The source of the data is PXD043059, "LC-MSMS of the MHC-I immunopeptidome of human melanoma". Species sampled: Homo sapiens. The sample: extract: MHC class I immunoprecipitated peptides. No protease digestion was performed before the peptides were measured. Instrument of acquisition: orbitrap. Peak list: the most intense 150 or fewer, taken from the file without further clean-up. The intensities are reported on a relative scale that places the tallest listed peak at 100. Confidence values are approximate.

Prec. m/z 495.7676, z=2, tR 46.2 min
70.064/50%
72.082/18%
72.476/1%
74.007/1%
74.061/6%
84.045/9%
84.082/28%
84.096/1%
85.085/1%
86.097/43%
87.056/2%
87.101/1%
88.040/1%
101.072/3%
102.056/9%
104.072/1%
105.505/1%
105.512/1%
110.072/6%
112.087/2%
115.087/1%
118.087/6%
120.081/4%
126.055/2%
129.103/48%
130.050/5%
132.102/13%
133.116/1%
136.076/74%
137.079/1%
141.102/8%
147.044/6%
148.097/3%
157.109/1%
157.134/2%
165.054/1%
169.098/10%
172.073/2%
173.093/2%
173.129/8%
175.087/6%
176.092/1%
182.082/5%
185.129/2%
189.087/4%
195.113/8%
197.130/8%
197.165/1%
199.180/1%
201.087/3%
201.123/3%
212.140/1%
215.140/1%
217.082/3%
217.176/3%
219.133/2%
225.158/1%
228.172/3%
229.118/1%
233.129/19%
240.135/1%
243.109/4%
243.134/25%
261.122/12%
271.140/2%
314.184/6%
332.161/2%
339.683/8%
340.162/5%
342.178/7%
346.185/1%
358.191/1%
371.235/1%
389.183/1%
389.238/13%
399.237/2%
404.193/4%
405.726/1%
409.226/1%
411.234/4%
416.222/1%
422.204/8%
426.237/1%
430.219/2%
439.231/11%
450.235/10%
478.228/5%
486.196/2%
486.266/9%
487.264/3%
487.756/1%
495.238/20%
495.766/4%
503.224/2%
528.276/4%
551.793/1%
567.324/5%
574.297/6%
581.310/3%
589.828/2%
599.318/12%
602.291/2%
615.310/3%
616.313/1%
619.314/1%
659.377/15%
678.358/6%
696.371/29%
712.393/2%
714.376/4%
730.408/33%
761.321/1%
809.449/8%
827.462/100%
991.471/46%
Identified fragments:
y1	132.10
y3	389.24
y6	659.38
y7	730.41
y8	827.46
b2	261.12
b3	332.16
b4	389.18
b5	503.22
b6	602.29
b8(2+)	430.22
y2-H2O	243.13
y7-H2O	712.39
y8-H2O	809.45
y8-NH3(2+)	405.73
b5-NH3	486.20
a2	233.13
a6	574.30
parent(2+)	495.77
internal-PA-CO	141.10
internal-PA	169.10
internal-GN	172.07
internal-VK	228.17
internal-AGN	243.11
internal-GNV	271.14
internal-PAGN	340.16
internal-AGNV	342.18
internal-GNVK	399.24
internal-PAGNV	439.23
internal-PAGNVK	567.32
immonium P	70.06
immonium V	72.08
immonium E-H2O	84.05
immonium K-NH3	84.08
immonium L/I	86.10
immonium N	87.06
immonium E	102.06
immonium Y	136.08
immonium K-NH3+i	85.09
immonium L/I+i	87.10
immonium Y+i	137.08
Top candidate: YPAGNVKEL
Probability: 99%
Alternative assignments: none found
Bond coverage: 7 of 8
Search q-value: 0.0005
Organism: Homo sapiens
Observed mass: 989.521 Da